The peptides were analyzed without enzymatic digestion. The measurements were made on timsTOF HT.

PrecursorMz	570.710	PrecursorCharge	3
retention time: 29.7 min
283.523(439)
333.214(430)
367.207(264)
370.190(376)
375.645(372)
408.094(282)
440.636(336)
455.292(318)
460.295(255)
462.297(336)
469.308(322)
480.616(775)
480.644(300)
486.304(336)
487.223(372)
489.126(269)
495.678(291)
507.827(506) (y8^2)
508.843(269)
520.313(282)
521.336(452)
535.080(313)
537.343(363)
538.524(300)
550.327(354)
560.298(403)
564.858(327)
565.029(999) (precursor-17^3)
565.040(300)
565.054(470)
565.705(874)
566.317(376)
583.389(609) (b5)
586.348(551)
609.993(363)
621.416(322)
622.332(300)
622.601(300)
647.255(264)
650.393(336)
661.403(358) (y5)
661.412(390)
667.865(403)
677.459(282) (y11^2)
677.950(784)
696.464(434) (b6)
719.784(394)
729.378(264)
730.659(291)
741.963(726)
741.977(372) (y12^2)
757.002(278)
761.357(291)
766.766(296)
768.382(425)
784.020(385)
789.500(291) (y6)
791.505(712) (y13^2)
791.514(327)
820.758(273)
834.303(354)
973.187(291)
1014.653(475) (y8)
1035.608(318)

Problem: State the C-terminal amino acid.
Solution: Y (tyrosine).

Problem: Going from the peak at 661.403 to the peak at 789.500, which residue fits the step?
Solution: The residue matching the gap of 128.097 is lysine (K), residue mass 128.095.

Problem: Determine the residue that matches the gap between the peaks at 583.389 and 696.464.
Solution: Gap: 113.075 | Match: leucine or isoleucine (L/I) | Residue mass: 113.084

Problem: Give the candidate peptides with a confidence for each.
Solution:
1) KVELLLPKKLRPLY | 99%

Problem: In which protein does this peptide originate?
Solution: Mitochondrial pyruvate carrier 2 (Mpc2, Q9D023), residues 19 to 32.

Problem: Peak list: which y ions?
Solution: y5, y6, y8, y11, y12 and y13.

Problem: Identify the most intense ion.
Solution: The ion observed at m/z 565.029 is precursor-17^3. It represents the whole peptide after loss of ammonia.

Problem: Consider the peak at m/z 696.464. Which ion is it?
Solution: Identity of m/z 696.464: b6 - the first 6 residues (KVELLL), charge 1+.